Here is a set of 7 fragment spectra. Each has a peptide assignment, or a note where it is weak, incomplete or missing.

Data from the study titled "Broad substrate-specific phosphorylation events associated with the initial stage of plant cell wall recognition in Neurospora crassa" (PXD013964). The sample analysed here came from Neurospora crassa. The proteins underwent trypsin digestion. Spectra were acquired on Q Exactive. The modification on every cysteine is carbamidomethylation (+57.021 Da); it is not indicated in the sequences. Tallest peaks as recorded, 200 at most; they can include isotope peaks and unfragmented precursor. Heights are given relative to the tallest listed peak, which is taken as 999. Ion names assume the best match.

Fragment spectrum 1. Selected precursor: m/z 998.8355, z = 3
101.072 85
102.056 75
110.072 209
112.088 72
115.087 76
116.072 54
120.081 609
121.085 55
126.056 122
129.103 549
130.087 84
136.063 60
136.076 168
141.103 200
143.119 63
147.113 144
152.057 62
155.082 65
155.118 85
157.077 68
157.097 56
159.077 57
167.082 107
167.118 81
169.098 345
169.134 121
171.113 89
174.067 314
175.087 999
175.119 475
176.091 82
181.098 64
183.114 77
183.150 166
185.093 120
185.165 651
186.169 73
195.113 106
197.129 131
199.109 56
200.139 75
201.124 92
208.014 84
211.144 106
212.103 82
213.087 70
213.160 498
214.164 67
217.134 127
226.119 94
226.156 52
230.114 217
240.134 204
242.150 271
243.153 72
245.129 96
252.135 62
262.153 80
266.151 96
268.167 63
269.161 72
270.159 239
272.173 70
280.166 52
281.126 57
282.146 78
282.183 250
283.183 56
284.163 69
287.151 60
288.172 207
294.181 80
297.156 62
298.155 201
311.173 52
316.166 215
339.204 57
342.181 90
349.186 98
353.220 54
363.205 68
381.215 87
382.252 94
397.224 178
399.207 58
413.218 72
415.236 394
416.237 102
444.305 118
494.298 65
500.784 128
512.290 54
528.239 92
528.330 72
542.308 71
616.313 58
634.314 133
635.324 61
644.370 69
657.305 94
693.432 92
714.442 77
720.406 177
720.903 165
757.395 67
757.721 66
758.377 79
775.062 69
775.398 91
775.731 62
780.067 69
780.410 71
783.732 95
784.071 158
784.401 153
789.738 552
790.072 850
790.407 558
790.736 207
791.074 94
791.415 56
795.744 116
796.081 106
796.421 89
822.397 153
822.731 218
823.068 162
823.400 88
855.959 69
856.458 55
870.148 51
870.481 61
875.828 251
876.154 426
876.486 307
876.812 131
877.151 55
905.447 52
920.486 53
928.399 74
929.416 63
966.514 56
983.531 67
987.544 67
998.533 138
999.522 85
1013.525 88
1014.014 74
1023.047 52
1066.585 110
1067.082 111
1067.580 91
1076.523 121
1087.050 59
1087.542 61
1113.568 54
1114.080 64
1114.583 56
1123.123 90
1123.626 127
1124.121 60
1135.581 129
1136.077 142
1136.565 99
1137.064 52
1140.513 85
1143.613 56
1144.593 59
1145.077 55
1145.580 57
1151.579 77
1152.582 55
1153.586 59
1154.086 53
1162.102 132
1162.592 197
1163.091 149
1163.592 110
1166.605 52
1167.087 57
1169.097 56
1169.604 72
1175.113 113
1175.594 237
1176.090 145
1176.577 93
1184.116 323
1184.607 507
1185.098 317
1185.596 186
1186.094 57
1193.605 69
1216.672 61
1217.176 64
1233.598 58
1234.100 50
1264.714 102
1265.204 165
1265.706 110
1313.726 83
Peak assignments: none made
Sequences that fit: no confident match

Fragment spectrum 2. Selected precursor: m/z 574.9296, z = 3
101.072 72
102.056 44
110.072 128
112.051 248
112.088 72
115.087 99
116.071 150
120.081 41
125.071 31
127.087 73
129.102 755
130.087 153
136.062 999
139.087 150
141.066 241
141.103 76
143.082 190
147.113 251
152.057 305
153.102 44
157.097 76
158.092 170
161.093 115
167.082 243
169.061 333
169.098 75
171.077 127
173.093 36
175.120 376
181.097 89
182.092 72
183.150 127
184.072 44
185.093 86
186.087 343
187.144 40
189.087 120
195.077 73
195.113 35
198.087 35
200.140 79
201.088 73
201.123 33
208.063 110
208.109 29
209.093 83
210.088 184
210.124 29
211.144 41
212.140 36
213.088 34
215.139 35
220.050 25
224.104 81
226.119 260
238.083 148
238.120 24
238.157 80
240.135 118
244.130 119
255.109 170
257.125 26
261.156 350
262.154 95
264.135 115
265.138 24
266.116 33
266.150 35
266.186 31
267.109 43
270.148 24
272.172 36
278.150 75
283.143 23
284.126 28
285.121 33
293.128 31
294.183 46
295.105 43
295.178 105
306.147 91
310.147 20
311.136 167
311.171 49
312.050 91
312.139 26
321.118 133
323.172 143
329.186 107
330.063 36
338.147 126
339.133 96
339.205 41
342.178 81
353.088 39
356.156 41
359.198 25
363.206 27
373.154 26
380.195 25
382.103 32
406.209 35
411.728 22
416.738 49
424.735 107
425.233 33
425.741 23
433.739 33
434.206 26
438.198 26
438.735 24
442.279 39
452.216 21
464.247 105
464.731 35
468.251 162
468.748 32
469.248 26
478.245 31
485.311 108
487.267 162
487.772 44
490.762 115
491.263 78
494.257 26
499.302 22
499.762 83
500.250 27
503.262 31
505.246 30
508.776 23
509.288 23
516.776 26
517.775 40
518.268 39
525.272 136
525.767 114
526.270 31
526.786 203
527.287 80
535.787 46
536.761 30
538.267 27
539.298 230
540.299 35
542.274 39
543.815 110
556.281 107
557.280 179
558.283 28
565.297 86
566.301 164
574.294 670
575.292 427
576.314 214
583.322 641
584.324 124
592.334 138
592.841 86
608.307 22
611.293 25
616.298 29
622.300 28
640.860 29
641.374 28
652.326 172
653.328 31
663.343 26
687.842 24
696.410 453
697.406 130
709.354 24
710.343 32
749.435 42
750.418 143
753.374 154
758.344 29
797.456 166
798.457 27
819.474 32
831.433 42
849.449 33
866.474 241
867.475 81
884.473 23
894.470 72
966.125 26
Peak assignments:
101.07 → Q immonium
120.08 → F immonium
129.10 → y1-H2O
130.09 → y1-NH3
147.11 → y1
226.12 → b2-NH3
261.16 → y4++
294.18 → y2
339.21 → b3-NH3
505.25 → y9++
542.27 → precursor-H3PO4+++
592.33 → y5
Sequences that fit:
* KNLY(ph)DQSSDAQVFK (15%)
* STTSRDQLT(ph)STTTSR with an M+1 precursor (15%)
* KNLYDQS(ph)SDAQVFK (15%)
* KNLYDQSS(ph)DAQVFK (10%)
* other (45%)

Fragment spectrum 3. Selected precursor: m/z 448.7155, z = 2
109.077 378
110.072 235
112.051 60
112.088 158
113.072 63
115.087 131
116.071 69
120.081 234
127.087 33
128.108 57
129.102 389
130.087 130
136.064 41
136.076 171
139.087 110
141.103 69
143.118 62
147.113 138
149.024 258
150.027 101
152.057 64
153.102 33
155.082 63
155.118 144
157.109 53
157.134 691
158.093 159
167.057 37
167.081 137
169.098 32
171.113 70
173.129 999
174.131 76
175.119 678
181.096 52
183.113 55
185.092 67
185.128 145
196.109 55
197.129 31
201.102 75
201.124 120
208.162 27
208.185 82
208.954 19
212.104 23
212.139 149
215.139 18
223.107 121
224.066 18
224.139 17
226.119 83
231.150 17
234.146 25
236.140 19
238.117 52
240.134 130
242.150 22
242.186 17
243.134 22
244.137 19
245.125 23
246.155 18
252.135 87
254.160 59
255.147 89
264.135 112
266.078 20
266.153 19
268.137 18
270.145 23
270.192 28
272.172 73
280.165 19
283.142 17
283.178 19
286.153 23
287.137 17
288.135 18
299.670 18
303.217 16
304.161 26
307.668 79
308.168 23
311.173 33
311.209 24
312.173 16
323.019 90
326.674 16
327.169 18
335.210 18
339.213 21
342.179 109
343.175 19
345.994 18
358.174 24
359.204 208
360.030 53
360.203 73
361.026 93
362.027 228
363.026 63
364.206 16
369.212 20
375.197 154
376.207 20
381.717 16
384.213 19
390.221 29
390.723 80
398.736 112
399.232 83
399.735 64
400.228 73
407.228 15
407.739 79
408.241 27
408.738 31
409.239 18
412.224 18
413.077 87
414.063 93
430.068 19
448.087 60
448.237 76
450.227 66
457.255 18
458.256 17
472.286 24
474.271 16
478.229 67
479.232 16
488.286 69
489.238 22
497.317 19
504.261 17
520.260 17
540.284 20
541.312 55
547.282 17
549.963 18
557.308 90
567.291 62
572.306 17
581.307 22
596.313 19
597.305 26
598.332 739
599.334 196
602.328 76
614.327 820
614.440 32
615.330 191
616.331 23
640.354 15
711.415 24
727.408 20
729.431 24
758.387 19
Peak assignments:
112.09 → R-NH3 immonium
157.11 → y1-H2O
157.13 → a2
158.09 → y1-NH3
175.12 → y1
185.13 → b2
224.14 → b3-H2O
242.15 → b3
286.15 → y2-H2O
287.14 → y2-NH3
304.16 → y2
307.67 → y6-H3PO4++
308.17 → y6-H3PO4++ 13C
311.17 → b4-H3PO4
312.17 → b4-H3PO4 13C
358.17 → y3-NH3
364.21 → y7-H3PO4++
375.20 → y3
488.29 → y4
557.31 → y5-H3PO4
614.33 → y6-H3PO4
615.33 → y6-H3PO4 13C
616.33 → y6-H3PO4 13C2
727.41 → y7-H3PO4
Sequences that fit:
* ALGS(ph)IAER (98%)
Precursor error: -0.0 ppm; Order not fixed by the main ion series: A1-L2

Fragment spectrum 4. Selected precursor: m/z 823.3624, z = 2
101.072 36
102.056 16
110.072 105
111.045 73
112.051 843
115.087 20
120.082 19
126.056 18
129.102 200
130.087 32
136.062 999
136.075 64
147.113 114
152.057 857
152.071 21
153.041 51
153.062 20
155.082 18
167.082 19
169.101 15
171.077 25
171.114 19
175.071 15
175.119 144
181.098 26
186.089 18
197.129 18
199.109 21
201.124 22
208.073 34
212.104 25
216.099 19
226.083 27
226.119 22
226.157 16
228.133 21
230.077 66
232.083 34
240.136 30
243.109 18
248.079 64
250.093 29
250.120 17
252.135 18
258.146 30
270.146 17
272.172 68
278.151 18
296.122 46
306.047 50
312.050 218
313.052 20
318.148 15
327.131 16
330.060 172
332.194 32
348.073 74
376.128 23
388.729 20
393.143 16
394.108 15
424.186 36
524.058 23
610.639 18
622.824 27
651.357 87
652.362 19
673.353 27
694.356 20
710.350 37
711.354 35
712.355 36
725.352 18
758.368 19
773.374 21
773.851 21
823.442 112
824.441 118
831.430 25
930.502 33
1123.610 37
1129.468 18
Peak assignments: none made
Sequences that fit: unidentified

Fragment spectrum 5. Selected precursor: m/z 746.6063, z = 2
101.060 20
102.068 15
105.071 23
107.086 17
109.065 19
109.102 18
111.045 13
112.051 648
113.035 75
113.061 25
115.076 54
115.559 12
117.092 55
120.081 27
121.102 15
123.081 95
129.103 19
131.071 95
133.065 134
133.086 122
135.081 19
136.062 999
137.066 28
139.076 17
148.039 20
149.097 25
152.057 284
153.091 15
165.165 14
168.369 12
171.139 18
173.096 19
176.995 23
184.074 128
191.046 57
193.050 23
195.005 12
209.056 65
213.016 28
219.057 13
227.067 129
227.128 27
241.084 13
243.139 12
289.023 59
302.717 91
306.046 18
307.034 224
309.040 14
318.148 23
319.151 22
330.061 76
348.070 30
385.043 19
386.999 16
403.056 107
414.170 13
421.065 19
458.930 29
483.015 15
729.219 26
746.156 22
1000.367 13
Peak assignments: none made
Sequences that fit: no confident match

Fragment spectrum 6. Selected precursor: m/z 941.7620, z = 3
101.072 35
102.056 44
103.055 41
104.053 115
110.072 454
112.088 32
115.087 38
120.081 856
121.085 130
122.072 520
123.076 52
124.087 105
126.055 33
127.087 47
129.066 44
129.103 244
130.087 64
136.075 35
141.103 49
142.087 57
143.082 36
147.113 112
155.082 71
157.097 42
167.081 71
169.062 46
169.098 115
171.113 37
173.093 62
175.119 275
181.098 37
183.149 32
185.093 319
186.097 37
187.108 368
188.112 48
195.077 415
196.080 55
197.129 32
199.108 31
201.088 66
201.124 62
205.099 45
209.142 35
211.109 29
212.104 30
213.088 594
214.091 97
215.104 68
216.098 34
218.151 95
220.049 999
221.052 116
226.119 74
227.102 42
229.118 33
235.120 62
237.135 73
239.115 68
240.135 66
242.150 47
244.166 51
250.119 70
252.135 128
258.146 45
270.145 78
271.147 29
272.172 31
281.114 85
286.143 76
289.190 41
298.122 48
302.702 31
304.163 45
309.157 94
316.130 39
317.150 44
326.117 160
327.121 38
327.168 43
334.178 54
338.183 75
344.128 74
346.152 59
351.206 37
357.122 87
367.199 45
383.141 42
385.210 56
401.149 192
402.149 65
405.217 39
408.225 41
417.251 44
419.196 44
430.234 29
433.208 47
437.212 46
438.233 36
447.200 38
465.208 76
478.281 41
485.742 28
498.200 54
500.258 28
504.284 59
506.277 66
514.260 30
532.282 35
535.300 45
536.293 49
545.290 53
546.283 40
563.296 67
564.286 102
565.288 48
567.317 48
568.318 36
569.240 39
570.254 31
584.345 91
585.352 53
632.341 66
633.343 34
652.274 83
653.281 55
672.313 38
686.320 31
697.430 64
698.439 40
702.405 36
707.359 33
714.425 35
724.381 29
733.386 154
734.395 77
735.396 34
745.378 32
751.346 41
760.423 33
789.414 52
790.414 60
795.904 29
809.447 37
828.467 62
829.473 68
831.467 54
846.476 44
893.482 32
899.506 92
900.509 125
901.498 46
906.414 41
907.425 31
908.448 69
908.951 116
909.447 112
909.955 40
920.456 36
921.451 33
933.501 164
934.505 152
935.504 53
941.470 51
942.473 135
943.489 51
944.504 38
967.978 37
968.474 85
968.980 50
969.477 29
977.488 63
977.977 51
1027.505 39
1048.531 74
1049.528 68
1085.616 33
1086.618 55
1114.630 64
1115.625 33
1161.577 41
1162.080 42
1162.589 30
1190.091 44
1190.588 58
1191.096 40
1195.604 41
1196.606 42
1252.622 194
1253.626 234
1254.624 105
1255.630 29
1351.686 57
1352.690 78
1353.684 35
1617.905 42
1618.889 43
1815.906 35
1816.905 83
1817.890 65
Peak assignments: none made
Sequences that fit: not identified

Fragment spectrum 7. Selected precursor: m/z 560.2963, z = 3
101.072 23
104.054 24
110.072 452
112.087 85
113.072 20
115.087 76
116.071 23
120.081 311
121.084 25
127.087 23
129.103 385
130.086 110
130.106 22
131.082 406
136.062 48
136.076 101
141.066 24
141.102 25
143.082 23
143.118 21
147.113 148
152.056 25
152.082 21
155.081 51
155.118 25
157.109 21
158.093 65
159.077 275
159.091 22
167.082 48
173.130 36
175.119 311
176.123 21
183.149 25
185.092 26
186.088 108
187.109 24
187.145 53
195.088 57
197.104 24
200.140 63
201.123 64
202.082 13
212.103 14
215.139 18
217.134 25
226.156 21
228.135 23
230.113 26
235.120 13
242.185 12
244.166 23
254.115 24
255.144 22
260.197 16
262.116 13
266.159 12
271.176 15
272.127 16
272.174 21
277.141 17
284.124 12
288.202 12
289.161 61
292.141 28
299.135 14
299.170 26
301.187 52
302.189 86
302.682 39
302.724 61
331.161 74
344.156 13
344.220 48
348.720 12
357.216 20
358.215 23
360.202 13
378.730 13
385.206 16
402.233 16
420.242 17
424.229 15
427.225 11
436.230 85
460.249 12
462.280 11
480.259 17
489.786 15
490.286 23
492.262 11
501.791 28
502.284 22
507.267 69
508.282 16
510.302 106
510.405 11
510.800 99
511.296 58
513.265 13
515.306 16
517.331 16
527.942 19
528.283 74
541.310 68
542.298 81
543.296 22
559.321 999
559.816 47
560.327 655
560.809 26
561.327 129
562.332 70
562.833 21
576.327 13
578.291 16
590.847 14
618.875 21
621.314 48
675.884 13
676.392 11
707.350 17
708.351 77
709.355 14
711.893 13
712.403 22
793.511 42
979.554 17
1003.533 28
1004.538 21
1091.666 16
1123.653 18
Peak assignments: none made
Sequences that fit: unknown